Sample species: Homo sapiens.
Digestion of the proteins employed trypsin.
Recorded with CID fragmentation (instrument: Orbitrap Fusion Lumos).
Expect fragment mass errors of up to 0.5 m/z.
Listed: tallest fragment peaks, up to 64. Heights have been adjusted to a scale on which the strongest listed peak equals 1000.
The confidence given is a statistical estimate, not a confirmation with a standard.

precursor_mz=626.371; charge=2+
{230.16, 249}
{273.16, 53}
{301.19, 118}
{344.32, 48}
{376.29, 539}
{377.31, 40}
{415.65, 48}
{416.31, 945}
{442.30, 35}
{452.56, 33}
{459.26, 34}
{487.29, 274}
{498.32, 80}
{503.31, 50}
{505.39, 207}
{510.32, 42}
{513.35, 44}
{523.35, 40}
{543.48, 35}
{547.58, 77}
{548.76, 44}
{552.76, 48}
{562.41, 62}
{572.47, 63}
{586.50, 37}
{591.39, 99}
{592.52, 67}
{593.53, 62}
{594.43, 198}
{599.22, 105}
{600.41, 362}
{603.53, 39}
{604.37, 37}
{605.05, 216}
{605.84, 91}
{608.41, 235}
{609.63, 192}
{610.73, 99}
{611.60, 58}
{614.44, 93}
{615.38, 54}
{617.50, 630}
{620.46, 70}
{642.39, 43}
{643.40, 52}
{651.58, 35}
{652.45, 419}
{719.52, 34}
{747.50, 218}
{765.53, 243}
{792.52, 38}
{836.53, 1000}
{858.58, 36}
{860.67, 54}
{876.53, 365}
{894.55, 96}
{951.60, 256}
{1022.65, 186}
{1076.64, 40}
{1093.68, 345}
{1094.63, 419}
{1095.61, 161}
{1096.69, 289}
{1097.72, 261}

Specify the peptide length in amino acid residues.
7 residues long.

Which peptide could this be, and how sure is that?
[+229.1629]-ADALFEK[+229.1629] - 99%

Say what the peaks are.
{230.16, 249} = none
{273.16, 53} = none
{301.19, 118} = b1
{344.32, 48} = none
{376.29, 539} = y1
{377.31, 40} = y1 13C
{415.65, 48} = none
{416.31, 945} = b2
{442.30, 35} = none
{452.56, 33} = none
{459.26, 34} = a3
{487.29, 274} = b3
{498.32, 80} = none
{503.31, 50} = none
{505.39, 207} = y2
{510.32, 42} = none
{513.35, 44} = none
{523.35, 40} = none
{543.48, 35} = none
{547.58, 77} = none
{548.76, 44} = none
{552.76, 48} = none
{562.41, 62} = none
{572.47, 63} = a4
{586.50, 37} = none
{591.39, 99} = none
{592.52, 67} = none
{593.53, 62} = none
{594.43, 198} = none
{599.22, 105} = none
{600.41, 362} = b4
{603.53, 39} = none
{604.37, 37} = none
{605.05, 216} = none
{605.84, 91} = none
{608.41, 235} = none
{609.63, 192} = none
{610.73, 99} = none
{611.60, 58} = none
{614.44, 93} = none
{615.38, 54} = none
{617.50, 630} = precursor-H2O++
{620.46, 70} = none
{642.39, 43} = none
{643.40, 52} = none
{651.58, 35} = none
{652.45, 419} = y3
{719.52, 34} = a5
{747.50, 218} = b5
{765.53, 243} = y4
{792.52, 38} = none
{836.53, 1000} = y5
{858.58, 36} = b6-H2O
{860.67, 54} = none
{876.53, 365} = b6
{894.55, 96} = none
{951.60, 256} = y6
{1022.65, 186} = none
{1076.64, 40} = none
{1093.68, 345} = none
{1094.63, 419} = none
{1095.61, 161} = none
{1096.69, 289} = none
{1097.72, 261} = none

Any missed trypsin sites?
Zero missed sites.